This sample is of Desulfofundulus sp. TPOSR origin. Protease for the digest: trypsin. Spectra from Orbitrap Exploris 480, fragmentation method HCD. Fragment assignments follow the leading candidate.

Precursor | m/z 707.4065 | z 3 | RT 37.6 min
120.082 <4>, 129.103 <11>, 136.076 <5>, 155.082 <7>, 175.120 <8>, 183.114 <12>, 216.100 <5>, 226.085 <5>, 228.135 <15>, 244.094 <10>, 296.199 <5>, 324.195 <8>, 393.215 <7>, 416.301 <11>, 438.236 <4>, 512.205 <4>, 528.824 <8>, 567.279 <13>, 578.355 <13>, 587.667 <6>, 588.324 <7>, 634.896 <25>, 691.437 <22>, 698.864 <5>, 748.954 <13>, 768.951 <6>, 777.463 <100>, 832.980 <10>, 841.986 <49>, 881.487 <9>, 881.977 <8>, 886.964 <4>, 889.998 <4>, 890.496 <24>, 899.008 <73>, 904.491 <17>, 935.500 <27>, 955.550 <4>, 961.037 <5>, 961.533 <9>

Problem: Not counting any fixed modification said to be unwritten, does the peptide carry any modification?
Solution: Yes. Modification entry: cyclisation to pyroglutamate on the N-terminus.

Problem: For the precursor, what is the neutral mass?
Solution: The calculation (m/z − 1.00728) × 3 returns 2119.198 Da.

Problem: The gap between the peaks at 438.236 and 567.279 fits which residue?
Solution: The separation is 129.043, consistent with glutamate (E) at residue mass 129.043.

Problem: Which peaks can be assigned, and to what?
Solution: y1 at 175.120; y3 at 416.301; y9^2+ at 528.824; y10^2+ at 578.355; y11^2+ at 634.896; y12^2+ at 691.437; y13^2+ at 748.954; y14^2+ at 777.463; y15^2+ at 841.986; y16^2+ at 899.008; y17^2+ at 955.550; b3 at 324.195; b4 at 438.236; b5 at 567.279; y14-NH3^2+ at 768.951; y15-H2O^2+ at 832.980; y16-H2O^2+ at 889.998; y16-NH3^2+ at 890.496; a2 at 183.114; a3 at 296.199; internal NE-CO at 216.100; internal NE-H2O at 226.085; internal IN at 228.135; internal NE at 244.094

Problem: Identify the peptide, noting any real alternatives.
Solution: [Gln->pyro-Glu]-QVINEGDILVALGRNEKLR
Match confidence: 90%
Other candidates: none in contention

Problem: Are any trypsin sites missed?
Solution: Yes, 2; the enzyme did not cut after R14 and K17.

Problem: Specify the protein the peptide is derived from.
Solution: Trk system potassium uptake protein TrkA (SAMN02745219_01385, A0A1M6F708, Desulfofundulus thermosubterraneus), residues 192 to 210.

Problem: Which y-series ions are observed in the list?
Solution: y1, y3, y9, y10, y11, y12, y13, y14, y15, y16 and y17.